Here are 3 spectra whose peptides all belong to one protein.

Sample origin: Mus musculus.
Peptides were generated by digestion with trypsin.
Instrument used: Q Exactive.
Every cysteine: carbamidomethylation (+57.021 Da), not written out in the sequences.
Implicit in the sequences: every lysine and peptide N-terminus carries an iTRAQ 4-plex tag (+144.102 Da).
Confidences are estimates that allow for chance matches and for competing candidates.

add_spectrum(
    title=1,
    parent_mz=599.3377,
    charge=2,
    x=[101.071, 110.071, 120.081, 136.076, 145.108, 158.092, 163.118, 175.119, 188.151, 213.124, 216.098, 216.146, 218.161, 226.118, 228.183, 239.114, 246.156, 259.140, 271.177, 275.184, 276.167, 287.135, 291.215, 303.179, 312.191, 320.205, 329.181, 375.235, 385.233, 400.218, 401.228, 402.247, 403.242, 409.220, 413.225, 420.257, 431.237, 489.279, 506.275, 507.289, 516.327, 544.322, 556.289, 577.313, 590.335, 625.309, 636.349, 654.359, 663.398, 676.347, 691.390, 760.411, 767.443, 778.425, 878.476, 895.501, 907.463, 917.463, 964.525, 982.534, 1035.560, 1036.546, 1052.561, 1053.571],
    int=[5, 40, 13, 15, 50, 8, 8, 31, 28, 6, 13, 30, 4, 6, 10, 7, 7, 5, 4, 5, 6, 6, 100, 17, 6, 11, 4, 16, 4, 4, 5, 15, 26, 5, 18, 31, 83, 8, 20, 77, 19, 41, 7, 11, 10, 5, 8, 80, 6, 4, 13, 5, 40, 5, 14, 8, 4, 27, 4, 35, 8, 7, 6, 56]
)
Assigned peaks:
* 291.22 = y(1)
* 420.26 = y(2)
* 507.29 = y(3)
* 654.36 = y(4)
* 767.44 = y(5)
* 895.50 = y(6)
* 982.53 = y(7)
* 216.15 = b(1)
* 303.18 = b(2)
* 431.24 = b(3)
* 544.32 = b(4)
* 691.39 = b(5)
* 778.43 = b(6)
* 907.46 = b(7)
* 402.25 = y(2)-H2O
* 489.28 = y(3)-H2O
* 636.35 = y(4)-H2O
* 878.48 = y(6)-NH3
* 964.53 = y(7)-H2O
* 413.23 = b(3)-H2O
* 760.41 = b(6)-H2O
* 188.15 = a(1)
* 275.18 = a(2)
* 403.24 = a(3)
* 516.33 = a(4)
* 663.40 = a(5)
* 590.34 = prec-H2O²⁺
* 216.10 = internal SQ
* 329.18 = internal SQL
* 101.07 = immonium Q
* 120.08 = immonium F
* 145.11 = cleaved tag
Match: ASQLFSEK (0.99)

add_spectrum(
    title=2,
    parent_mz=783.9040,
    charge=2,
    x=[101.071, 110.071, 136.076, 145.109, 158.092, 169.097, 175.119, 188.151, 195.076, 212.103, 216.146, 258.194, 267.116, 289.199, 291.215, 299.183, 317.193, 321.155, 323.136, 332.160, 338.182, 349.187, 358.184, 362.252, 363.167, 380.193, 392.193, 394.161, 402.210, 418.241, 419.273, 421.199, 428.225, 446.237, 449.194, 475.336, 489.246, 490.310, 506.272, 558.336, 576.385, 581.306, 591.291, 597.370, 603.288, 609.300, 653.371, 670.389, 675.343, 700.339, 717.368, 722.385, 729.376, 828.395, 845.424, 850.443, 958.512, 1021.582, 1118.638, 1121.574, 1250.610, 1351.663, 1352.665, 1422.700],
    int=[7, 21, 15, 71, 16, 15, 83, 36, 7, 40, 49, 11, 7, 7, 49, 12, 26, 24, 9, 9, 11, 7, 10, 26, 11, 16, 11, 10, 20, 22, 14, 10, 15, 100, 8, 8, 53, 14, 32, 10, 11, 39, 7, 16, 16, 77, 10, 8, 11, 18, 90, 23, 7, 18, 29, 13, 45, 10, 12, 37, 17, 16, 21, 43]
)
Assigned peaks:
* 175.12 = y(1)
* 338.18 = y(2)
* 506.27 = y(4)
* 717.37 = y(6)
* 845.42 = y(7)
* 958.51 = y(8)
* 1121.57 = y(9)
* 1250.61 = y(10)
* 1351.66 = y(11)
* 216.15 = b(1)
* 317.19 = b(2)
* 446.24 = b(3)
* 609.30 = b(4)
* 722.39 = b(5)
* 850.44 = b(6)
* 158.09 = y(1)-NH3
* 321.16 = y(2)-NH3
* 392.19 = y(3)-NH3
* 489.25 = y(4)-NH3
* 603.29 = y(5)-NH3
* 700.34 = y(6)-NH3
* 828.40 = y(7)-NH3
* 299.18 = b(2)-H2O
* 428.23 = b(3)-H2O
* 591.29 = b(4)-H2O
* 188.15 = a(1)
* 289.20 = a(2)
* 418.24 = a(3)
* 581.31 = a(4)
* 169.10 = internal PA
* 212.10 = internal PN
* 332.16 = internal PAY
* 380.19 = internal PNPA
* 394.16 = internal TEY
* 101.07 = immonium Q
* 136.08 = immonium Y
* 145.11 = cleaved tag
* 1352.67 = y(11) M+1
Match: ATEYLQPNPAYR (0.99)

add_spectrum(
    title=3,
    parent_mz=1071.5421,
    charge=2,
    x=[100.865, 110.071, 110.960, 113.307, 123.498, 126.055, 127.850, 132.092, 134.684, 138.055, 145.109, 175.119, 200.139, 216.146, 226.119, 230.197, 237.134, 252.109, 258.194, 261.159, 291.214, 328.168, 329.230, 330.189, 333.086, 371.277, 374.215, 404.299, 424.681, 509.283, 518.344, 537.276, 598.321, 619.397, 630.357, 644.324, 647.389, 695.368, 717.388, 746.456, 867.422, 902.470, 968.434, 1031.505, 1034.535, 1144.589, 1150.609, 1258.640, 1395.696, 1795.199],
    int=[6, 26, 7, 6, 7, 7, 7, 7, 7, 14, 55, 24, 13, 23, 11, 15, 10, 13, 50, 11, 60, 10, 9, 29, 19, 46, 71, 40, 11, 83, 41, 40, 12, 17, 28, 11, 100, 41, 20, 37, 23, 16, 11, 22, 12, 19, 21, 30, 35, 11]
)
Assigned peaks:
* 291.21 = y(1)
* 404.30 = y(2)
* 695.37 = y(4)
* 867.42 = y(6)
* 1150.61 = y(9)
* 216.15 = b(1)
* 374.22 = b(3)
* 537.28 = b(4)
* 1258.64 = b(11)-NH3
* 509.28 = a(4)
* 333.09 = internal GDC
* 145.11 = cleaved tag
Match: ATGYPQTEGLLGDCMLK (0.99)

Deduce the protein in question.
Endophilin-A3 (Sh3gl3, Q62421).

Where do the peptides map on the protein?
ASQLFSEK (13-20), ATEYLQPNPAYR (54-65), ATGYPQTEGLLGDCMLK (83-99).

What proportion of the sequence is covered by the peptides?
Coverage by residue: 37 of 347 (11%).